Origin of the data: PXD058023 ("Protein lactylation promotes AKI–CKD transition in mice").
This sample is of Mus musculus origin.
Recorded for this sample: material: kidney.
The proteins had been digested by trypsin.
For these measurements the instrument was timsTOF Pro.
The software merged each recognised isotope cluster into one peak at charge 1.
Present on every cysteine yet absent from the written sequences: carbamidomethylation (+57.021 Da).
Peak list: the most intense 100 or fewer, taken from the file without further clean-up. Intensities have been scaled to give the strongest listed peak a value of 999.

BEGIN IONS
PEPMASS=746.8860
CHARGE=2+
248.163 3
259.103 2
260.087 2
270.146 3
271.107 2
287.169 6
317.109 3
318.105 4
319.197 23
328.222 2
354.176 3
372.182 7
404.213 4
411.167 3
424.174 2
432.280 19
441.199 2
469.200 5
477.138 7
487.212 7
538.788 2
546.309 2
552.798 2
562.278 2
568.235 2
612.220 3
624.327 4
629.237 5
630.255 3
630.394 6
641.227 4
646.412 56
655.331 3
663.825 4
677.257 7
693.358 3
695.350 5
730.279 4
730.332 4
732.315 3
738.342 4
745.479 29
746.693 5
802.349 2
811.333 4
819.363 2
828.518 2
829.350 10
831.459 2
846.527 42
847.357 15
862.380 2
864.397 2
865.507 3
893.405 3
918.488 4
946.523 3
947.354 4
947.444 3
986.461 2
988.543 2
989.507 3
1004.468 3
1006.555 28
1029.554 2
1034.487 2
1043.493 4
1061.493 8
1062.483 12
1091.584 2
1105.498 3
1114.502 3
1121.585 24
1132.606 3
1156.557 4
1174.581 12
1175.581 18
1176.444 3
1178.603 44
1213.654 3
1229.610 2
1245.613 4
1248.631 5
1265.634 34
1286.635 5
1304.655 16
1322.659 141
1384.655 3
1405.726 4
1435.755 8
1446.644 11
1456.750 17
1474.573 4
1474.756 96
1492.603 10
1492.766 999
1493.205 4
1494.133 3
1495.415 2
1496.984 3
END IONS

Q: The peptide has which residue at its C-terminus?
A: It is lysine (K).

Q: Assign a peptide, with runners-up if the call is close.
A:
1) GLGSGDCTVK(+86.04)IATK: fairly confident

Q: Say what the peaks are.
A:
precursor: 1492.766
y12: 1322.659
y5: 646.412
y10: 1178.603
y7: 846.527
y11: 1265.634
y8: 1006.555
y9: 1121.585
y3: 319.197
y4: 432.280
y12-H2O: 1304.655
b9: 847.357
b11: 1174.581
b9-H2O: 829.350
y13: 1435.755
b10: 1061.493
b6: 487.212
b7-H2O: 629.237
b6-H2O: 469.200
b11-H2O: 1156.557
b12: 1245.613
b8-H2O: 730.279
b5-H2O: 354.176
GSGD internal: 317.109
y2: 248.163
SGD internal: 260.087
a9: 819.363
y8-H2O: 988.543
y7-H2O: 828.518

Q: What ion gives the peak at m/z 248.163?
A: The peak at m/z 248.163 is y2: the last 2 residues (TK), charge 1+.

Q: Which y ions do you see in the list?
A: y2, y3, y4, y5, y7, y8, y9, y10, y11, y12 and y13.